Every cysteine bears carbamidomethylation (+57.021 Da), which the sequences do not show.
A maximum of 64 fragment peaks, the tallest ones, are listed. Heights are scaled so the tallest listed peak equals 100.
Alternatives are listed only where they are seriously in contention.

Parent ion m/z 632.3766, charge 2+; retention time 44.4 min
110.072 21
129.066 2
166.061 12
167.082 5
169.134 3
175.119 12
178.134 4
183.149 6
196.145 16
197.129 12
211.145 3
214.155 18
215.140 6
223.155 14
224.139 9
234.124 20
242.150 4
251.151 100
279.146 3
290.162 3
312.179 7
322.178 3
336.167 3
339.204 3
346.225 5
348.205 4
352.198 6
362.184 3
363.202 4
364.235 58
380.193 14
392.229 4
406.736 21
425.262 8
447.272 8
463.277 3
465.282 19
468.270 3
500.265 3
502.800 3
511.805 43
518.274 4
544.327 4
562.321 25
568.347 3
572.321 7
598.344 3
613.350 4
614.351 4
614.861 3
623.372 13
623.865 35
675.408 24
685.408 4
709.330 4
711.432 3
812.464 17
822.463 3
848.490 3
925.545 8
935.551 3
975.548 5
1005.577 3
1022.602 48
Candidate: QLPLHLHLHR - 99%
Modifications: none | Molecular formula: C58H94N20O12 | Calculated monoisotopic mass: 1262.7360 Da | Mass error: +2.1 ppm | Matched intensity: 74% | From protein: Mitochondrial mRNA pseudouridine synthase RPUSD3 (RPUSD3, Q6P087) | Protein positions: 307-316 | Organism: Homo sapiens
Peak assignments: 110.072 is imm H, 175.119 is y1, 183.149 is int LP-CO, 211.145 is int LP, 214.155 is a2, 223.155 is int LH-CO, 224.139 is b2-H2O, 242.150 is b2, 251.151 is int LH, 312.179 is y2, 322.178 is b3-NH3, 339.204 is b3, 348.205 is int PLH, 364.235 is int LHL, 406.736 is y6^2, 425.262 is y3, 463.277 is y7^2, 511.805 is y8^2, 562.321 is y4, 568.347 is y9^2, 572.321 is b5-NH3, 598.344 is int PLHLH, 623.372 is precursor-H2O^2, 623.865 is precursor-NH3^2, 675.408 is y5, 685.408 is b6-NH3, 711.432 is int PLHLHL, 812.464 is y6, 822.463 is b7-NH3, 925.545 is y7, 935.551 is b8-NH3, 1005.577 is y8-NH3, 1022.602 is y8

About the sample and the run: Organism(s): Homo sapiens. MS/MS fragmentation: HCD.